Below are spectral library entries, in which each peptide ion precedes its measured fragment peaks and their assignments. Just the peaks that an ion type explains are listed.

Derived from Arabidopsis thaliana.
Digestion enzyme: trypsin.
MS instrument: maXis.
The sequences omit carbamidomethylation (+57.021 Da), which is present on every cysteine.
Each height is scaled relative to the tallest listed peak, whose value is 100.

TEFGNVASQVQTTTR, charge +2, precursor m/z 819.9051
319.139 -> 8 [int(FGN)]; 417.175 -> 9 [b4-H2O]; 418.205 -> 7 [int(FGNV)]; 478.261 -> 11 [y4]; 532.205 -> 8 [b5-NH3]
606.317 -> 35 [y5]; 648.292 -> 25 [b6]; 833.445 -> 13 [y7]; 920.474 -> 52 [y8]; 974.480 -> 9 [y9-NH3]
991.515 -> 100 [y9]; 1090.582 -> 11 [y10]; 1261.649 -> 18 [y12]; 1408.701 -> 11 [y13]
Confidence: very strong

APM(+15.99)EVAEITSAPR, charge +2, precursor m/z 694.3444
480.244 -> 19 [b5-CH4SO]; 531.288 -> 28 [y5]; 544.240 -> 23 [b5]; 644.368 -> 16 [y6]; 773.418 -> 38 [y7]
844.452 -> 100 [y8]; 943.522 -> 31 [y9]; 1072.555 -> 38 [y10]
Confidence: very strong